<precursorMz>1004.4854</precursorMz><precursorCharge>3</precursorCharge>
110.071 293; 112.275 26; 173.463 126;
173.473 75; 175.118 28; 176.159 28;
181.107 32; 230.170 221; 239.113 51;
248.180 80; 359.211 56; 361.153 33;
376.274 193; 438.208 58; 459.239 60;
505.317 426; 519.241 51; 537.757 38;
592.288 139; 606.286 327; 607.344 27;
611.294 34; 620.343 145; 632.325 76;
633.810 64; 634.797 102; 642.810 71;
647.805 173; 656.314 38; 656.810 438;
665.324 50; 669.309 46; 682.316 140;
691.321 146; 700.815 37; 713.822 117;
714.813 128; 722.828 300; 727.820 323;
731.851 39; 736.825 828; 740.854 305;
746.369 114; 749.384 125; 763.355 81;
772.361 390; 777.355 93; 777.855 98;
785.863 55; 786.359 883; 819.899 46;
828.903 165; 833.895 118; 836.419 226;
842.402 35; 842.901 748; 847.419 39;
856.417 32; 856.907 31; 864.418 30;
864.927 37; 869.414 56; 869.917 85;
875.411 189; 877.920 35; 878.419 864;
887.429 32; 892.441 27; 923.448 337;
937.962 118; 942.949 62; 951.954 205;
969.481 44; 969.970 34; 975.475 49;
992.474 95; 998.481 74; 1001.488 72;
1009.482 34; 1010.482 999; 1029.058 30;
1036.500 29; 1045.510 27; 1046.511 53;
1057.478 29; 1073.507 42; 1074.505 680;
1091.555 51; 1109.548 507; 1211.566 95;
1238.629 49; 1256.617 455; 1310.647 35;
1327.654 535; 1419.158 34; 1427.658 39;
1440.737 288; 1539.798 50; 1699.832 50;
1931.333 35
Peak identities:
| m/z | ion |
|---|---|
| 376.274 | y(1) +K(+229.16) |
| 505.317 | y(2) +E |
| 620.343 | y(3) +D |
| 749.384 | y(4) +E |
| 836.419 | y(5) +S |
| 923.448 | y(6) +S |
| 1010.482 | y(7) +S |
| 1109.548 | y(8) +V |
| 1256.617 | y(9) +F |
| 1327.654 | y(10) +A |
| 1440.737 | y(11) +L |
| 1539.798 | y(12) +V |
| 1699.832 | y(13) +C(+57.02) |
| 969.481 | y(15)^2 +HT |
| 359.211 | b(1) +(+229.16)-E |
| 519.241 | b(2) +C(+57.02) |
| 632.325 | b(3) +L |
| 746.369 | b(4) +N |
| 875.411 | b(5) +E |
| 1074.505 | b(7) +QA |
| 1211.566 | b(8) +H |
| 606.286 | b(8)^2 |
| 656.810 | b(9)^2 +T |
| 736.825 | b(10)^2 +C(+57.02) |
| 786.359 | b(11)^2 +V |
| 842.901 | b(12)^2 +L |
| 878.419 | b(13)^2 +A |
| 951.954 | b(14)^2 +F |
| 1001.488 | b(15)^2 +V |
| 992.474 | y(7)-H2O |
| 892.441 | y(14)-NH3^2 |
| 1057.478 | b(7)-NH3 |
| 647.805 | b(9)-H2O^2 |
| 727.820 | b(10)-H2O^2 |
| 777.355 | b(11)-H2O^2 |
| 833.895 | b(12)-H2O^2 |
| 869.414 | b(13)-H2O^2 |
| 942.949 | b(14)-H2O^2 |
| 847.419 | a(5) |
| 1046.511 | a(7) |
| 998.481 | prec-H2O^3 |
| 239.113 | internal-HT |
| 361.153 | internal-TC(+57.02)V |
| 438.208 | internal-QAHT |
| 110.071 | imm H |
| 230.170 | tag ion |
| 777.855 | b(11)-H2O^2 isotope |
| 869.917 | b(13)-H2O^2 isotope |
Candidates:
  (+229.16)-EC(+57.02)LNEQAHTC(+57.02)VLAFVSSSEDEK(+229.16) | 99%
Molecular formula: C121[13C]8H205N31[15N]2O45S2
Mass error: -2.5 ppm
Cleavages seen: 20 of 21
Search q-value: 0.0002
From protein: protein disulfide-isomerase (CTHT_0055600, G0SC20)
Precursor neutral mass: 3010.434 Da
Stretches of unproven order: Q6-A7

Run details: Species of origin: Thermochaetoides thermophila. Sample conditions: strain: CGMCC 3.17990; material: mycelium; medium: CCM medium; time: 3 days growth; temperature: 30, 50 and 55 °C mixed in one TMT set; fraction: 10. The protease used was trypsin. Instrument and fragmentation method: Q Exactive Plus, HCD.